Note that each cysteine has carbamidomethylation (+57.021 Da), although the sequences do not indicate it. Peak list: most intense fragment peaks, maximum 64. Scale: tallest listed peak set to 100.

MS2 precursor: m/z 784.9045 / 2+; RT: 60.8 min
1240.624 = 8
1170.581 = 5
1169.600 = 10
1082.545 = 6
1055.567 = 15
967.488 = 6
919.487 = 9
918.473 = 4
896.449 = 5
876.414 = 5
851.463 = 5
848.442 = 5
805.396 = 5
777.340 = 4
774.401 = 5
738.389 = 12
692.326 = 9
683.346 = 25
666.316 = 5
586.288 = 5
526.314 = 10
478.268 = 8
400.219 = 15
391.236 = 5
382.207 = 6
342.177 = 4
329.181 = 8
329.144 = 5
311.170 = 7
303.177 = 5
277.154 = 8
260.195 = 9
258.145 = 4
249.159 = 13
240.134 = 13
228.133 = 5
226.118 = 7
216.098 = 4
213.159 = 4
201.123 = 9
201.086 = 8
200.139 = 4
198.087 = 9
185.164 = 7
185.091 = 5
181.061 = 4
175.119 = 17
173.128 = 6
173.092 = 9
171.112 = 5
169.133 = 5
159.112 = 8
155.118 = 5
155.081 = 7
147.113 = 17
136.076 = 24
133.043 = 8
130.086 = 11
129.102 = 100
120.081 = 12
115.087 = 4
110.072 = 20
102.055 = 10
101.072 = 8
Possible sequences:
- AEKASYAEQLSMLK, probability 99%
Modifications: none
Chemical formula: C68H113N17O23S
Bonds covered: 10 of 13
Source protein: Nuclear mitotic apparatus protein 1 (NUMA1, Q14980)
Peaks accounted for: 147.113 (y1 +K), 260.195 (y2 +L), 391.236 (y3 +M), 478.268 (y4 +S), 848.442 (y7 +EQL), 919.487 (y8 +A), 1082.545 (y9 +Y), 1240.624 (y11 +AS), 201.086 (b2 +AE), 329.181 (b3 +K), 400.219 (b4 +A), 129.102 (y1-18), 130.086 (y1-17), 311.170 (b3-18), 382.207 (b4-18), 173.092 (a2), 329.144 (internal AEQ), 101.072 (immonium Q), 102.055 (immonium E), 136.076 (immonium Y)

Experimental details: The biological source of the sample is Homo sapiens. Conditions of this sample: material: peripheral blood mononuclear cells; treatment: inflammatory stimulation; extract: nuclear proteins; method: Q Exactive LC-MS/MS. The digesting enzyme was trypsin. Fragmented by HCD.